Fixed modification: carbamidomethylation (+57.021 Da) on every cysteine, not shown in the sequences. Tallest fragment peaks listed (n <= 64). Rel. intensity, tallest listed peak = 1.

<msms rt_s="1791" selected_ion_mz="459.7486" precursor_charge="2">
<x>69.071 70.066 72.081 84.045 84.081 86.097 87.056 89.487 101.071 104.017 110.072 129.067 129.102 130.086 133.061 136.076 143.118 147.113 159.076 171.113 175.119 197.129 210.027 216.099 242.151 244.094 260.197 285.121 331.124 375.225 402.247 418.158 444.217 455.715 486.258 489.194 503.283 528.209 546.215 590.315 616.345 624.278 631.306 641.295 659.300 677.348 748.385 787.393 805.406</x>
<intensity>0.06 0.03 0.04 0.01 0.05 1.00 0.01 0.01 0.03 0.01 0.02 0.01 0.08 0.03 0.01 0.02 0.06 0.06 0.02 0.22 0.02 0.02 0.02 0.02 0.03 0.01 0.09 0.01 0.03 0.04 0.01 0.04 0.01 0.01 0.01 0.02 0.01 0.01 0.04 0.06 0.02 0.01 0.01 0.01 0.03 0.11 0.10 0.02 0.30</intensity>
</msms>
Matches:
  IGASSQDIK - 0.99
Modified residues: none; Formula: C38H67N11O15; Precursor error: +0.9 ppm; Matched intensity: 86%; Cleavages seen: 8 of 8; Protein: Xyl3B (PBR_0906, D5KJA4); Location: 742-750; Taxon: Segatella baroniae; Order not fixed by the main ion series: none
Identified fragments: 86.10: L/I immonium, 805.41: y8, 171.11: b2, 677.35: y6, 748.39: y7, 260.20: y2, 129.10: y1-H2O, 143.12: a2, 590.32: y5, 147.11: y1, 84.08: K-NH3 immonium, 418.16: SSQD internal, 375.23: y3, 130.09: y1-NH3, 331.12: SQD internal, 242.15: b3, 659.30: b7, 101.07: Q immonium, 216.10: SQ internal, 787.39: y8-H2O, 159.08: AS internal, 244.09: QD internal, 84.05: Q-NH3 immonium, 503.28: y4, 641.30: b7-H2O, 129.07: GA internal, 631.31: a7, 486.26: y4-NH3

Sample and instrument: Organism: Segatella baroniae B14. Sample details: strain: B14; material: cells; medium: M2-B. Digest: trypsin. The instrument in this experiment was Q Exactive HF; ions were fragmented by HCD.